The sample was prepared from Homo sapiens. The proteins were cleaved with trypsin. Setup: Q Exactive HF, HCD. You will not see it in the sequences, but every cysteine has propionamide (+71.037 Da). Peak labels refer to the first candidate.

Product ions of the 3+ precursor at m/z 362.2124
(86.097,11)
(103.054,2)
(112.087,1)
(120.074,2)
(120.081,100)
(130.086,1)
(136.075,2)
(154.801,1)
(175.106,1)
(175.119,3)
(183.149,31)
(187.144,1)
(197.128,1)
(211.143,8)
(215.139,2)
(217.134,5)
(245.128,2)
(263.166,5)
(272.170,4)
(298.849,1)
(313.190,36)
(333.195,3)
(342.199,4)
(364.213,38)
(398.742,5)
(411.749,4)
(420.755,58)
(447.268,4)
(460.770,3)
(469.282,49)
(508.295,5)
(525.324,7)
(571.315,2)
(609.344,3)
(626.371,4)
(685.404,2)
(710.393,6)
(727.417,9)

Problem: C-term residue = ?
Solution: R (arginine).

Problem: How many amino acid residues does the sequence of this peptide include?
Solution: A total of 9 residues.

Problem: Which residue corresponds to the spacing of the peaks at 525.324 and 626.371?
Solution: The peaks are 101.047 apart, matching threonine (T) with residue mass 101.048.

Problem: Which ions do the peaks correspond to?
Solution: y1+ 175.12, y2+ 272.17, y4+ 525.32, y4++ 263.17, y5+ 626.37, y6+ 727.42, y6++ 364.21, y7++ 420.76, y8++ 469.28, y8+++ 313.19, b2+ 245.13, y4-NH3+ 508.30, y5-NH3+ 609.34, y6-NH3+ 710.39, y7-H2O++ 411.75, y8-NH3++ 460.77, a2+ 217.13, internal-PI-CO 183.15, internal-IT-CO 187.14, internal-IT-H2O 197.13, internal-PI 211.14, internal-IT 215.14, immonium L/I 86.10, immonium R-NH3 112.09, immonium F 120.08

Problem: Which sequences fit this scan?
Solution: FPITTPRPR (0.99)